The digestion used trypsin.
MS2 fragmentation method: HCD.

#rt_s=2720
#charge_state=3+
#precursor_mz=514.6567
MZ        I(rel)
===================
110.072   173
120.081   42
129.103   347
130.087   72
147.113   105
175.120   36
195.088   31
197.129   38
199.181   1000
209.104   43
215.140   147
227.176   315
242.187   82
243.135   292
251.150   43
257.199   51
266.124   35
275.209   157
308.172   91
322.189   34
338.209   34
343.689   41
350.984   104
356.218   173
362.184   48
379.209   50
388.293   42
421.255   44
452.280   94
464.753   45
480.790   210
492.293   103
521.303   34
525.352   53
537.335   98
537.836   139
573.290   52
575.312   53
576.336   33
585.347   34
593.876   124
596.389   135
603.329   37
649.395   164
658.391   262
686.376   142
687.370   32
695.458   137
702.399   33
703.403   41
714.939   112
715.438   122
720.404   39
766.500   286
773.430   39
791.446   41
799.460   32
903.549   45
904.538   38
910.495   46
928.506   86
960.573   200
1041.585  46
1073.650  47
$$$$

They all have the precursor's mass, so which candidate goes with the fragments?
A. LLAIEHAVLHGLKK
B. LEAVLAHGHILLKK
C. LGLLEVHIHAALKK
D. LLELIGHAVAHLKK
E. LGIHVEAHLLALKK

D
Matching the b and y ions to the spectrum gives 9 for A, 10 for B, 4 for C, 18 for D and 6 for E.

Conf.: 99%
Peak assignments: 110.072 is H immonium, 129.103 is y1-H2O, 130.087 is y1-NH3, 147.113 is y1, 195.088 is int GH, 199.181 is a2, 209.104 is int HA, 215.140 is int LE-CO, 227.176 is b2, 242.187 is int LK, 243.135 is int LE, 251.150 is int HL, 257.199 is y2-H2O, 266.124 is int GHA, 275.209 is y2, 308.172 is int IGH, 322.189 is int AHL, 338.209 is b3-H2O, 356.218 is b3, 379.209 is int IGHA, 388.293 is y3, 421.255 is int LIGH, 452.280 is y8^2, 480.790 is y9^2, 525.352 is y4, 537.335 is y10^2, 593.876 is y11^2, 596.389 is y5, 649.395 is y12-H2O^2, 658.391 is y12^2, 695.458 is y6, 714.939 is y13^2, 715.438 is y13^2+i, 766.500 is y7, 903.549 is y8, 960.573 is y9, 1073.650 is y10